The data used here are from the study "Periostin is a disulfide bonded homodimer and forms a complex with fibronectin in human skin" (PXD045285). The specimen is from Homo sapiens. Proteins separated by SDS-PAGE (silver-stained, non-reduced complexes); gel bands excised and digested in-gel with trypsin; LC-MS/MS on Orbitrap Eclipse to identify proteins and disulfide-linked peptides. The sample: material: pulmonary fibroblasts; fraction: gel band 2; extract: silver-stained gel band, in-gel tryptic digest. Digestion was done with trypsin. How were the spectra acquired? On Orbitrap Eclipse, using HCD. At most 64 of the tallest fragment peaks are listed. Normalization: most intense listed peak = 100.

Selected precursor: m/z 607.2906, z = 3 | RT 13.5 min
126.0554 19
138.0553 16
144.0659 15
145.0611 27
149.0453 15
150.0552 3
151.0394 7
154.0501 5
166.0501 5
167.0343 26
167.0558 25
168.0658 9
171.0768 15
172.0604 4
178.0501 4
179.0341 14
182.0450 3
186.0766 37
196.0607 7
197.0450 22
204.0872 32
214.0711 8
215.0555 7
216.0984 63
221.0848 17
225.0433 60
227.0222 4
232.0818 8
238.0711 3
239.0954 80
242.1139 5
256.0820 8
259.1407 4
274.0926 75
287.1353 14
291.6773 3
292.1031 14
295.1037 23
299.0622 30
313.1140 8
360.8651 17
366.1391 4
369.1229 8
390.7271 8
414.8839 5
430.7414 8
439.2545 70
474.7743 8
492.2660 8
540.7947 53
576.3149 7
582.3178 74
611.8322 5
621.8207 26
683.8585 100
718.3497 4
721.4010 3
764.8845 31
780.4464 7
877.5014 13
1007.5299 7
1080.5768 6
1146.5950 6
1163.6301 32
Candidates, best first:
1) SGAAPPTPPRGR plus O-linked sugar of composition HexNAc1Hex1NeuAc1 (+656.228 Da), site not determined (confidence 0.90)
Fragment matches: 683.8585 (Y1(2+)), 274.0926 (oxonium NeuAc-H2O), 582.3178 (Y0(2+)), 439.2545 (y8(2+)), 216.0984 (b3), 186.0766 (oxonium HexNAc-H2O), 1163.6301 (Y0), 204.0872 (oxonium HexNAc), 145.0611 (b2), 138.0553 (oxonium HexNAc fragment), 144.0659 (oxonium HexNAc fragment), 287.1353 (b4), 292.1031 (oxonium NeuAc), 877.5014 (y8), 168.0658 (oxonium HexNAc-2H2O), 430.7414 (y8-17(2+)), 390.7271 (y7(2+)), 474.7743 (y9(2+)), 780.4464 (y7), 259.1407 (a4), 366.1391 (oxonium HexHexNAc), 291.6773 (y5(2+))